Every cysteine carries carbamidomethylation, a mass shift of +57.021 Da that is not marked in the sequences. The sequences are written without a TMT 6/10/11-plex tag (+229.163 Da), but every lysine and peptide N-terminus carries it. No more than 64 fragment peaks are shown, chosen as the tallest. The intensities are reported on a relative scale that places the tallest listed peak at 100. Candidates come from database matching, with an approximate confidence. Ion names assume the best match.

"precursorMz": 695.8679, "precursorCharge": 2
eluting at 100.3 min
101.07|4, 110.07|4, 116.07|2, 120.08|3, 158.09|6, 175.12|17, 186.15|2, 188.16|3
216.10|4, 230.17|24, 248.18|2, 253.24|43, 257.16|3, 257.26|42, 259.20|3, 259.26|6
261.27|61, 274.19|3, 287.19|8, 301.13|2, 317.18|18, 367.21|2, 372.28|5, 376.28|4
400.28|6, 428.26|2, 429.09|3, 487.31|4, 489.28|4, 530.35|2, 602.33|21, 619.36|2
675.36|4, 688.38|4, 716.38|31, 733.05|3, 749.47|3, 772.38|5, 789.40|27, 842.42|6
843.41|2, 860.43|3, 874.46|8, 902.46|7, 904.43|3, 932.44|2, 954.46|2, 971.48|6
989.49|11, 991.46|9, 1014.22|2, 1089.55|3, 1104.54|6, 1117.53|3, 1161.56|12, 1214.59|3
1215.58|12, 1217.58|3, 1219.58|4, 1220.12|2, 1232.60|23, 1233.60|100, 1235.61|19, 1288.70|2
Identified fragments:
  175.12 y(1) +R
  274.19 y(2) +V
  489.28 y(4) +SQ
  675.36 y(5) +W
  789.40 y(6) +N
  904.43 y(7) +D
  991.46 y(8) +S
  1104.54 y(9) +L
  287.19 b(1) +G
  400.28 b(2) +L
  487.31 b(3) +S
  602.33 b(4) +D
  716.38 b(5) +N
  902.46 b(6) +W
  989.49 b(7) +S
  158.09 y(1)-17
  257.16 y(2)-17
  772.38 y(6)-17
  971.48 b(7)-18
  259.20 a(1)
  372.28 a(2)
  688.38 a(5)
  874.46 a(6)
  101.07 imm Q
  230.17 intact tag
ID: GLSDNWSQVR, 99%
Mass error: +0.6 ppm
Share of listed intensity explained: 35%
From protein: Dynein axonemal assembly factor 5 TPR repeats domain-containing protein (MGAL_10B021926, A0A8B6HS34)
Taxon: Mytilus galloprovincialis
Measured neutral mass: 1389.721 Da
Stretches of unproven order: none

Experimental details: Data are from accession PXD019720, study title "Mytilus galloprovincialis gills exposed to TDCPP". Organism: Mytilus galloprovincialis. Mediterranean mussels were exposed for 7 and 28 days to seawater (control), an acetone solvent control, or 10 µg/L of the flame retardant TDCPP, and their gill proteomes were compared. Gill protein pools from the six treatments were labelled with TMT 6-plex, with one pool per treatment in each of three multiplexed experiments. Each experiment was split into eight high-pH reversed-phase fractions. Conditions of this sample: run type: fraction series; material: gills; mixed conditions: control, solvent control (acetone) and TDCPP 10 µg/L at 7 and 28 days; extract: high pH reversed-phase peptide fraction; fraction: fraction 5. Proteolysis was carried out with trypsin. Spectra from LTQ Orbitrap Elite.